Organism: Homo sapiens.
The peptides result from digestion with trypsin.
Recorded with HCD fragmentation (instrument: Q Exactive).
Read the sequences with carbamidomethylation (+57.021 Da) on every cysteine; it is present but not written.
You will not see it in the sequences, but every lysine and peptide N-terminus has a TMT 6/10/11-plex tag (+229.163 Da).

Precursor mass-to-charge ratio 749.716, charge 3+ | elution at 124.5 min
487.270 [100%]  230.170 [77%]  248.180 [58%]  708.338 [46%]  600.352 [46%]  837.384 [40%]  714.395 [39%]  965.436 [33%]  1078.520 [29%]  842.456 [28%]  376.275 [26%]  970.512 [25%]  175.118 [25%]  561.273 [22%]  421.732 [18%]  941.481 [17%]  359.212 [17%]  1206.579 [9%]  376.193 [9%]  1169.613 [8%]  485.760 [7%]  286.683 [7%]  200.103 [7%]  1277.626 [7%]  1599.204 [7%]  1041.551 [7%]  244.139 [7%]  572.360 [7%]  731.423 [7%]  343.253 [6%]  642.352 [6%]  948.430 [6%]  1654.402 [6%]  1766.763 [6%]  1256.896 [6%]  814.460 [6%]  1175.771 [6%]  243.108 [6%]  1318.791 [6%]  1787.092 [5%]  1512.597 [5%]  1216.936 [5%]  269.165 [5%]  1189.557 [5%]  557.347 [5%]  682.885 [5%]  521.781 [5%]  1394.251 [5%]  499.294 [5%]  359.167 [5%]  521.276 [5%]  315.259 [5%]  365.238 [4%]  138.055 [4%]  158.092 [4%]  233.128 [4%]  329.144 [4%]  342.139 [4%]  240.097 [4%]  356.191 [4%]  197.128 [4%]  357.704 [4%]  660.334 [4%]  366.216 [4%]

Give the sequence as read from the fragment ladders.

The precursor sits at m/z 749.716 with charge 3+, so the neutral mass is 2246.126 Da.

y series read C-terminus first; origin at water plus a proton (19.018):
y1 175.118: +156.100 = R
y3 376.193: +201.075 = possibly N + S (order not shown)
y5 561.273: +185.080 = possibly A + N, or G + Q (order not shown)
y6 708.338: +147.065 = F
y7 837.384: +129.046 = E
y8 965.436: +128.052 = Q
y9 1078.520: +113.084 = L/I
y10 1206.579: +128.059 = Q
y11 1277.626: +71.047 = A
Beyond the last y ion, up to the whole peptide (MH+): 969.51 = residues not identified by this step

We read the b series from the N-terminus, starting from a proton (1.007):
b1 359.212: +358.205 = E with the terminal +229.16
b2 487.270: +128.058 = Q
b3 600.352: +113.082 = L/I
b4 714.395: +114.043 = N
b5 842.456: +128.061 = Q
b6 970.512: +128.056 = Q
b7 1041.551: +71.039 = A
b8 1169.613: +128.062 = Q

Partial sequence: EQLNQQAQLQEF{185.080}{201.075}R. L stands for leucine or isoleucine, which have the same mass.

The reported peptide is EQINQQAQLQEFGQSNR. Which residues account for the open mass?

185.080 = GQ (calculated 185.080)
201.075 = SN (calculated 201.075)
Its calculated mass is 2246.124 Da, and the precursor gives 2246.126.

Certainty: firm, 99%
Identified fragments: 158.092 is y1-NH3, 175.118 is y1, 200.103 is internal QA, 230.170 is cleaved tag, 243.108 is internal NQ, 356.191 is internal QIN, 359.167 is y3-NH3, 359.212 is b1, 376.193 is y3, 487.270 is b2, 561.273 is y5, 572.360 is a3, 600.352 is b3, 708.338 is y6, 714.395 is b4, 814.460 is a5, 837.384 is y7, 842.456 is b5, 965.436 is y8, 970.512 is b6, 1041.551 is b7, 1078.520 is y9, 1169.613 is b8, 1189.557 is y10-NH3, 1206.579 is y10, 1277.626 is y11